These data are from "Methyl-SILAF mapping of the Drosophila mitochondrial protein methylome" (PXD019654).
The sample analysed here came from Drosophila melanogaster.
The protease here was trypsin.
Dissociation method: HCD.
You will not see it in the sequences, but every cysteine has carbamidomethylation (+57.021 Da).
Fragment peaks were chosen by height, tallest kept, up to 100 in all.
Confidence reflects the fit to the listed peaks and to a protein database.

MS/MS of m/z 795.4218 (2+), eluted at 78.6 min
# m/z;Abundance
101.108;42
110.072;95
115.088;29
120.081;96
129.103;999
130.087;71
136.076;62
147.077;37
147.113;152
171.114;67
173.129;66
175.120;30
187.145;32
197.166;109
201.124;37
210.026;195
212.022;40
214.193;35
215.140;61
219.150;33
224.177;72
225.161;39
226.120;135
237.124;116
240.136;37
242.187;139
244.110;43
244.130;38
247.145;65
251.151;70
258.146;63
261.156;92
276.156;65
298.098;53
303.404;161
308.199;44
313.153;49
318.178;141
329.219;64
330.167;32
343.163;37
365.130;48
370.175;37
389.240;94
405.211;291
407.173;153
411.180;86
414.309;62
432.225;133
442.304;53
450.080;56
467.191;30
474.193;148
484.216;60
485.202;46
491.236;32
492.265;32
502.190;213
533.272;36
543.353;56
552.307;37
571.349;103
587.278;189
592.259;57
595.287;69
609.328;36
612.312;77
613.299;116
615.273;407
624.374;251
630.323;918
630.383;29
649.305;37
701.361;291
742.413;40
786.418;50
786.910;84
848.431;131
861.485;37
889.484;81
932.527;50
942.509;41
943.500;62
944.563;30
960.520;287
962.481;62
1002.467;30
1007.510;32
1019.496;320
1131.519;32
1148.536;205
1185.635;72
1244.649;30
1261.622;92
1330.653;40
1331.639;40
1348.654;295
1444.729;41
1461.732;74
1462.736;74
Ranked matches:
#1 KLSLEGNFAPQSGNK [0.99]
Modifications: none
Chemical formula: C69H112N20O23
Theoretical neutral mass: 1588.8209 Da
Intensity explained: 63%
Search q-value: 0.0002
Source protein: Voltage-dependent anion-selective channel (porin, Q94920)
Location: 95-109
Observed mass: 1588.829 Da
Peaks accounted for:
101.108  a1
120.081  imm. F
129.103  y1-H2O
130.087  y1-NH3
147.113  y1
173.129  internal-LS-CO
201.124  internal-LS
214.193  a2
224.177  b2-H2O
225.161  b2-NH3
226.120  internal-PQ
242.187  b2
244.130  y2-NH3
261.156  y2
313.153  internal-PQS
318.178  y3
329.219  b3
330.167  internal-SLE
370.175  internal-PQSG
405.211  y4
414.309  a4
442.304  b4
484.216  internal-PQSGN
533.272  y5
543.353  a5
571.349  b5
612.312  y6-H2O
613.299  y6-NH3
630.323  y6
701.361  y7
742.413  b7
786.418  parent-H2O^2+
786.910  parent-NH3^2+
848.431  y8
861.485  a8
889.484  b8
932.527  a9
942.509  b9-H2O
943.500  b9-NH3
960.520  b9
962.481  y9
1002.467  y10-NH3
1019.496  y10
1131.519  y11-NH3
1148.536  y11
1185.635  b11
1261.622  y12
1330.653  y13-H2O
1331.639  y13-NH3
1348.654  y13
1461.732  y14
1462.736  y14 13C